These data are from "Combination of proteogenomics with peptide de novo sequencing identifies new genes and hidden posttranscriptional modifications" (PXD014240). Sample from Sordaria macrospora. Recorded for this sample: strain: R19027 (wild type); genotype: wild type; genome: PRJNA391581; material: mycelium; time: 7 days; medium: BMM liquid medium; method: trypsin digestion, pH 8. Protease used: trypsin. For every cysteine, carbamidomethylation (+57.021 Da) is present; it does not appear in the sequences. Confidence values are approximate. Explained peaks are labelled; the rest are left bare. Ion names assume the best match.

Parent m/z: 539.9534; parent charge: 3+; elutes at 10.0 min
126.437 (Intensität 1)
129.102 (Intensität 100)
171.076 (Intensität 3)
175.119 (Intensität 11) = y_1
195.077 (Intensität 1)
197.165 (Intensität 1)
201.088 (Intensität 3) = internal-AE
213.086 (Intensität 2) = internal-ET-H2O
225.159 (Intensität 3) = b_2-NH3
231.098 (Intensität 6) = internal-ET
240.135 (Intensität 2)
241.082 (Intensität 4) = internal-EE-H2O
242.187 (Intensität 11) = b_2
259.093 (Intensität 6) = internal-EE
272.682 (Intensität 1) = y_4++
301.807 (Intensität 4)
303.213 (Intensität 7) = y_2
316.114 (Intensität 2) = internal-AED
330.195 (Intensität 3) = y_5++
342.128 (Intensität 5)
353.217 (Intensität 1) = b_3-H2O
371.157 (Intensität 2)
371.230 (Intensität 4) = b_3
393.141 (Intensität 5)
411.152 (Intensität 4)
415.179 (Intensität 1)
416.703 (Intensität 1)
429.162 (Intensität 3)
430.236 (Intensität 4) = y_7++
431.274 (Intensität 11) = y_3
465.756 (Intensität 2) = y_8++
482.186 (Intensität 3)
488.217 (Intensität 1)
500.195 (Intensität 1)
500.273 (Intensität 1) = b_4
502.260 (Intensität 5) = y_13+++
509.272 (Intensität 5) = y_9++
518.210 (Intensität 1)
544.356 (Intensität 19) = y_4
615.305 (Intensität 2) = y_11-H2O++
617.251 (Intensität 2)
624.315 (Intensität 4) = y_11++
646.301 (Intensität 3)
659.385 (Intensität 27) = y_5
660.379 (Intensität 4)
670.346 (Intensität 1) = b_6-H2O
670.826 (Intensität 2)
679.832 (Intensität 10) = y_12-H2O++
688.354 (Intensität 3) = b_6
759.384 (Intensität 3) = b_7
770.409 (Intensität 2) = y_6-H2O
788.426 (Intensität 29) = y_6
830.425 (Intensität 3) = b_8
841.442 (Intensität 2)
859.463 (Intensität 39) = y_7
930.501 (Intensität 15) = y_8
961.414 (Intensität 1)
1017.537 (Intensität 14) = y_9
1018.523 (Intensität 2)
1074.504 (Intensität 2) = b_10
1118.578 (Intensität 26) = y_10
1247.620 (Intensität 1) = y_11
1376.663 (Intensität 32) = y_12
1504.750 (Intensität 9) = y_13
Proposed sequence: LKEETSAAEDLQKR
Probability: 0.99
Theoretical neutral mass: 1616.8370 Da; Mass error: +0.9 ppm; Share of listed intensity explained: 68%; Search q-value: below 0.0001; Neutral mass: 1616.838 Da; Residues whose order the peaks leave open: none